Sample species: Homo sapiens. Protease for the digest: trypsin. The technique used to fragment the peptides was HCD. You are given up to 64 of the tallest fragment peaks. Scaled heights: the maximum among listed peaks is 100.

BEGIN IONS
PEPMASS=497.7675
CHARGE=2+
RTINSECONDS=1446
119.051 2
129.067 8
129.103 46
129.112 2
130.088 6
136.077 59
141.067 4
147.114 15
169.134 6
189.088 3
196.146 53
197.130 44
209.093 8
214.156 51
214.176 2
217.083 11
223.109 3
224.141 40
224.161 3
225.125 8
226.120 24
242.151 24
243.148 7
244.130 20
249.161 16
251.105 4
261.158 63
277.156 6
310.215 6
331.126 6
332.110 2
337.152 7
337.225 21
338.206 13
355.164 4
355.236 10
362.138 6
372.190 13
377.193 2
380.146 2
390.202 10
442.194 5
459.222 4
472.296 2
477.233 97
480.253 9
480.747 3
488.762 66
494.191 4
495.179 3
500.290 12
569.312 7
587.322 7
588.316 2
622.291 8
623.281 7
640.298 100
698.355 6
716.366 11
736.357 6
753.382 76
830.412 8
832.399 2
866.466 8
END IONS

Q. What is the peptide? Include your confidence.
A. {"QLLYSENK": "secure"}

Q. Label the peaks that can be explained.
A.
ion	m/z
y1	147.114
y2	261.158
y3	390.202
y4	477.233
y5	640.298
y6	753.382
y6++	377.193
y7	866.466
b2	242.151
b3	355.236
y1-H2O	129.103
y1-NH3	130.088
y2-H2O	243.148
y2-NH3	244.130
y3-H2O	372.190
y4-H2O	459.222
y5-H2O	622.291
y6-NH3	736.357
b2-H2O	224.141
b2-NH3	225.125
b3-H2O	337.225
b3-NH3	338.206
b4-H2O	500.290
b5-H2O	587.322
b6-H2O	716.366
b7-H2O	830.412
a2	214.156
precursor-H2O++	488.762
int. SE-CO	189.088
int. SE	217.083
int. YS-CO	223.109
int. LY-CO	249.161
int. YS	251.105
int. LY	277.156
int. SEN	331.126
int. YSE-H2O	362.138
int. YSE	380.146
int. YSEN	494.191
Imm-Y	136.077

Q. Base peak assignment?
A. The m/z 640.298 peak is y5, meaning the last 5 residues (YSENK), charge 1+.

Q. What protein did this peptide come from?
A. Tyrosine-protein kinase FRK (FRK, P42685), residues 129 to 136.